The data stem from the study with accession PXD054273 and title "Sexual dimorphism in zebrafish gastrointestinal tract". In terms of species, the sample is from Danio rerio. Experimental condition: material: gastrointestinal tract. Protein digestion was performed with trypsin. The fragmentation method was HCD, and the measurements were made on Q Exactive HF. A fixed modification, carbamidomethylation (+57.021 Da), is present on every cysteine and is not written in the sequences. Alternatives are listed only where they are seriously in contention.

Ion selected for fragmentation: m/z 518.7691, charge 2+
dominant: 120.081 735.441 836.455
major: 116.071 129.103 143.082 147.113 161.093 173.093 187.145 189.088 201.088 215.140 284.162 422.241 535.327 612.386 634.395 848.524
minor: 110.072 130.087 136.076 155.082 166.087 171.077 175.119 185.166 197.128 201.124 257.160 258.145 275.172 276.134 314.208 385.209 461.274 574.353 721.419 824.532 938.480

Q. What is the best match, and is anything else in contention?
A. {"AEDFLNSLK": 0.99}

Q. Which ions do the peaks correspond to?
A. 120.081 -> imm F, 129.103 -> y1-H2O, 130.087 -> y1-NH3, 147.113 -> y1, 173.093 -> a2, 201.088 -> b2, 461.274 -> y4, 574.353 -> y5, 836.455 -> y7
Another precursor seems to contribute: STITVLFQK/2 at m/z 518.81, with 189.088 -> b2, 275.172 -> y2, 422.241 -> y3, 535.327 -> y4, 634.395 -> y5, 735.441 -> y6, 848.524 -> y7